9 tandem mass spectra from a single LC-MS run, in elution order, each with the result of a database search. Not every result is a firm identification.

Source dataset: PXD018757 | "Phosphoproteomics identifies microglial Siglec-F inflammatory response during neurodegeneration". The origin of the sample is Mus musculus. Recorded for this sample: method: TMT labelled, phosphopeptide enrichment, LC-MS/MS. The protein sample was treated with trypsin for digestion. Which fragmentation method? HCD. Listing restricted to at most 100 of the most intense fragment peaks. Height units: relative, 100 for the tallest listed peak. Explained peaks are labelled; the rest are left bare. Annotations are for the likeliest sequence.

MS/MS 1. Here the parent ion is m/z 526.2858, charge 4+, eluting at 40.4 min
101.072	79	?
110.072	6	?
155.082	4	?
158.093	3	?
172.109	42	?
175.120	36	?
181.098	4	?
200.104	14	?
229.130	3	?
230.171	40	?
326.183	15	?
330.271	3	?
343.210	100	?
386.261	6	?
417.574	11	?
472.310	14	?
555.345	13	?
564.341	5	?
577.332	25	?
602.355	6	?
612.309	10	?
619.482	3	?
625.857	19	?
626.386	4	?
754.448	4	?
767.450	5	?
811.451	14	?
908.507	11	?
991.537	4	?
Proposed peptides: unassigned
Observed mass: 2101.114 Da

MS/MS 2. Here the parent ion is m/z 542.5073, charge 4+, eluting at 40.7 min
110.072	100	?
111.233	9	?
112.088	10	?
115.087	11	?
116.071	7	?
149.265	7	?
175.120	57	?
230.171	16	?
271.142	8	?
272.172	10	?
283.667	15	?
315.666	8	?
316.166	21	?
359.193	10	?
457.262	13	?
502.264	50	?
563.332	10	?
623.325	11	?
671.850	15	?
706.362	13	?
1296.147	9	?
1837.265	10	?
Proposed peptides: no peptide assigned
Observed mass: 2166.000 Da

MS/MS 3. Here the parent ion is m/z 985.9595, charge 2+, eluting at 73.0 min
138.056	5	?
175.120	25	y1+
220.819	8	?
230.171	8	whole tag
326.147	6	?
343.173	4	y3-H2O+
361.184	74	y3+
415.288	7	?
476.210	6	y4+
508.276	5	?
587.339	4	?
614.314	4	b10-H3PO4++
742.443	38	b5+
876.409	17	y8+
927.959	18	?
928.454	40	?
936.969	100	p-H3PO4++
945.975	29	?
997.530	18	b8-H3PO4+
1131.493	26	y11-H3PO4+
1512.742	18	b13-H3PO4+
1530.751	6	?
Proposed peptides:
- [+229.1629]-ARLGDAS[+79.9663]DTEAVDGER	0.90
PTMs: a TMT 6/10/11-plex tag on the N-terminus and phosphorylation on S7
Monoisotopic mass: 1969.8945 Da
From protein: Centrosomal protein of 170 kDa protein B (Cep170b, Q80U49)
Location: 1116-1131
Observed mass: 1969.904 Da
Order not fixed by the main ion series: A1-D5, A6-D8, T9-V12, G14-E15

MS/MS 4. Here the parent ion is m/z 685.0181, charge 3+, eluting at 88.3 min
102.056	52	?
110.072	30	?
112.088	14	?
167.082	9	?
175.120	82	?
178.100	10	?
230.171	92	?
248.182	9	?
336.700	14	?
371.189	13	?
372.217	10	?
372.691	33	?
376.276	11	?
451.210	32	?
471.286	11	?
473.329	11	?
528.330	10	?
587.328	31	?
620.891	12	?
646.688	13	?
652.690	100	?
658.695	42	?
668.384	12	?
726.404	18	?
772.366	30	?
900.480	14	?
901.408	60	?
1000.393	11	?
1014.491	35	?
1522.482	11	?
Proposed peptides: unassigned
Observed mass: 2052.032 Da

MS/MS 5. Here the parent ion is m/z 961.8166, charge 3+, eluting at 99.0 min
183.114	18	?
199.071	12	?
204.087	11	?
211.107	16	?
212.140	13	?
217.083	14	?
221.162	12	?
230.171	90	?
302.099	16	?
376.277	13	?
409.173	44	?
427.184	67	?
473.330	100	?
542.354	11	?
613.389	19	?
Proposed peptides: none found
Observed mass: 2882.428 Da

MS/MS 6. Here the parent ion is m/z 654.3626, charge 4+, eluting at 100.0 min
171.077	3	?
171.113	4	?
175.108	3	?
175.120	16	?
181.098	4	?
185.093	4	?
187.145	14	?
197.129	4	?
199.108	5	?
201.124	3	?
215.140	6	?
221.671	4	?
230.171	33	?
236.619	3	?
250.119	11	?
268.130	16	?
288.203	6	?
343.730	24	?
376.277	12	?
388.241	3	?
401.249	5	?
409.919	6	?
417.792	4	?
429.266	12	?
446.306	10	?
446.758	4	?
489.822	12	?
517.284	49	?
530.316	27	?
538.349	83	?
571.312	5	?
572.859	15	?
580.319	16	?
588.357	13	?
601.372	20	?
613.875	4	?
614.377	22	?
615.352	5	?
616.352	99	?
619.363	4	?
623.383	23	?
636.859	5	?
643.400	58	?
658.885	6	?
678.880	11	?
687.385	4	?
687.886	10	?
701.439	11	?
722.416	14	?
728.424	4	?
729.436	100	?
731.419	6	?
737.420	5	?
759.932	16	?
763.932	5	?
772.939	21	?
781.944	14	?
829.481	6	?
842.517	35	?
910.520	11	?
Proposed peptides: unknown
Observed mass: 2613.421 Da

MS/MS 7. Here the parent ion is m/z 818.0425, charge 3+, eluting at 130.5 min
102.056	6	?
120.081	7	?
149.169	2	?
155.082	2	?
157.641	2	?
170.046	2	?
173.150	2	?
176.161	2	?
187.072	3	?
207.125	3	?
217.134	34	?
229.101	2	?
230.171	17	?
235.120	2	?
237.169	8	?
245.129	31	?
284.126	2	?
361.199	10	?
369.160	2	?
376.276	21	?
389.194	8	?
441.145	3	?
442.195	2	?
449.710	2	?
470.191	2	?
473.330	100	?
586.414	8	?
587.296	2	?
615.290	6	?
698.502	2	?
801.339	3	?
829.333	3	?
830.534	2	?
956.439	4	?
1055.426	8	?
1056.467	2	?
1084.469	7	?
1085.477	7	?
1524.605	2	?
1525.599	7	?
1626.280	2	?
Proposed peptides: none found
Observed mass: 2451.106 Da

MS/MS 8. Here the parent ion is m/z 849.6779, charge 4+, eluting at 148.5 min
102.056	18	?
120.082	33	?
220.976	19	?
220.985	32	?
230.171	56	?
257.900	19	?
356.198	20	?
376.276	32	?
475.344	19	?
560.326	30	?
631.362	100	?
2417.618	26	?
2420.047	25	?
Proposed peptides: no confident match
Observed mass: 3394.682 Da

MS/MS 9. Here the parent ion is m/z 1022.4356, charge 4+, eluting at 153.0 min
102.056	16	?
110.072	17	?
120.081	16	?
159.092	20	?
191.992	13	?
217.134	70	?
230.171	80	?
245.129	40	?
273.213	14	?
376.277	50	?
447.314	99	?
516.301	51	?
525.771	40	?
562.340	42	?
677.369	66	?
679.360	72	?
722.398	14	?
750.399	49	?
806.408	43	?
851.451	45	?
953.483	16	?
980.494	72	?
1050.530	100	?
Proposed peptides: unidentified
Observed mass: 4085.713 Da